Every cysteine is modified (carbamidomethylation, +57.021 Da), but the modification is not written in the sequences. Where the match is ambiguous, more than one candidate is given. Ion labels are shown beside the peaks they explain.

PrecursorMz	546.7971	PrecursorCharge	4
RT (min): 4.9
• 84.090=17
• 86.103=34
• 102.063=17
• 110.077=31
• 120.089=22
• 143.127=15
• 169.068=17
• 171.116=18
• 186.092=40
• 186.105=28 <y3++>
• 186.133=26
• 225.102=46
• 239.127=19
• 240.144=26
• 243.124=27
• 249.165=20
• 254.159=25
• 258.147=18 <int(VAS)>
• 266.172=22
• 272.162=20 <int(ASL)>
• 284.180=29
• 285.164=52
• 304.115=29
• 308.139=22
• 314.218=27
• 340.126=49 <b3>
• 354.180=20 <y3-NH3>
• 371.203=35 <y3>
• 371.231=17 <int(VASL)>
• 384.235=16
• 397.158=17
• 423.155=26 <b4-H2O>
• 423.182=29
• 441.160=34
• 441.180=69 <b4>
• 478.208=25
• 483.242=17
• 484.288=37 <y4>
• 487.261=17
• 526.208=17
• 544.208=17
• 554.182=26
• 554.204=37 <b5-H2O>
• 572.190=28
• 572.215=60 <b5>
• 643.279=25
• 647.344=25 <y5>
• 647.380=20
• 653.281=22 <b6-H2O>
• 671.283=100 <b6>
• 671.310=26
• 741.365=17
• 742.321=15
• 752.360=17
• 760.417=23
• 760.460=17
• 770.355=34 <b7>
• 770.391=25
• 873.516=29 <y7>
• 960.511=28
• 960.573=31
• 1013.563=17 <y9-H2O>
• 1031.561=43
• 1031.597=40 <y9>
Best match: DSHTMVVVANVASLLYLSHK
Est. probability: 0.99
Could also be: n/a
Elemental formula: C97H158N26O29S | Calculated monoisotopic mass: 2183.1409 Da | Mass error: +8.4 ppm | Bonds covered: 10 of 19 | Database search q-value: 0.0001 | Organism: Helicobacter pylori | Observed mass: 2183.159 Da | Stretches of unproven order: D1-H3, V8-V11, A12-S13, S18-K20

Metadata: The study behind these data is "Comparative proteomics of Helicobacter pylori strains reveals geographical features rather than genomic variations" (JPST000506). Protease used: trypsin.